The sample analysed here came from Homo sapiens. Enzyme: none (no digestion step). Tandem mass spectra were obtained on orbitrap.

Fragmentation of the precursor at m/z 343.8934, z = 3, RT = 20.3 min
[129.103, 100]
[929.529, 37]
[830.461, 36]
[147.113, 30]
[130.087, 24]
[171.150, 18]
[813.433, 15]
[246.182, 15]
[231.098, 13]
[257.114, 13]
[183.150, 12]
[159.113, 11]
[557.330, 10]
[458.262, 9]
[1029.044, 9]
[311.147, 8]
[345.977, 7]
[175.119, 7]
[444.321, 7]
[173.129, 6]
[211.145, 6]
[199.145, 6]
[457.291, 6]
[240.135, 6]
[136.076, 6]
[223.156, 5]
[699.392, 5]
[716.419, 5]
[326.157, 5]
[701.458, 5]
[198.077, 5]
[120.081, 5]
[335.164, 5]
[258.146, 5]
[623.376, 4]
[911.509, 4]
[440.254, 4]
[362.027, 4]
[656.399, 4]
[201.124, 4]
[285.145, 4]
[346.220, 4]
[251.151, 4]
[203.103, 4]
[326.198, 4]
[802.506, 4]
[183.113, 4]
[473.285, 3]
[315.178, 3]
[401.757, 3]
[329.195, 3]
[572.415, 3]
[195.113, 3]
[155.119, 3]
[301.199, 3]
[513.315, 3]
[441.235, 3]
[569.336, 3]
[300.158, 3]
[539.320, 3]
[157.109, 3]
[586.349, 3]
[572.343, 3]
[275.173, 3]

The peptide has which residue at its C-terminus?
That is lysine (K).

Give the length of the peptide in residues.
9 amino acid residues.

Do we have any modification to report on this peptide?
No modification to report.

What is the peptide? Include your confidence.
KVTEKVVVK (confidence 99%)

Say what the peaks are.
y1-H2O = 129.103, y1-NH3 = 130.087, y1 = 147.113, y3^2+ = 173.129, b2-NH3 = 211.145, y2 = 246.182, y8^3+ = 301.199, y7^2+ = 401.757, b4-H2O = 440.254, b4-NH3 = 441.235, y4 = 444.321, b4 = 458.262, b5-NH3 = 569.336, y5 = 572.415, y6 = 701.458, y7 = 802.506